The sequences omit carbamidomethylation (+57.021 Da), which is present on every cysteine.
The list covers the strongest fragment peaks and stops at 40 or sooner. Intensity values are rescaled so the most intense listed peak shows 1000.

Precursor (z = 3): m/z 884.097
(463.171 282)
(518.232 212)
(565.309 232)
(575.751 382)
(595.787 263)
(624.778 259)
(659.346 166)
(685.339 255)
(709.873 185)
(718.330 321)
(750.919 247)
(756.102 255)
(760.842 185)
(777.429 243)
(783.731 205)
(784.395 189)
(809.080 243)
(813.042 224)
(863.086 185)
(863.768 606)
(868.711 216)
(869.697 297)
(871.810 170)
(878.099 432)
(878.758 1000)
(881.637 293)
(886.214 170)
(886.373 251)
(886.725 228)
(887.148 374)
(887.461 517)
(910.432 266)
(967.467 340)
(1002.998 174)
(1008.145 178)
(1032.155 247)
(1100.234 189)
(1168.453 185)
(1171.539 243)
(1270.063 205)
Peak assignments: 718.330: y6 | 783.731: y22^3+ | 575.751: b11^2+ | 760.842: b15^2+ | 910.432: b18^2+ +TVV | 878.099: precursor-H2O^3+
Possible sequences:
  DDAHGFGALEHPTATTVVLPETM(+15.99)PK	60%

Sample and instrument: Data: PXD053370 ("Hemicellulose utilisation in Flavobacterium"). Taxon: Flavobacterium sp. F52. Conditions of this sample: strain: DSM2064 (UW101); material: whole cells; medium: minimal A medium with xyloglucan. Protease used: trypsin. The instrument was Orbitrap Fusion.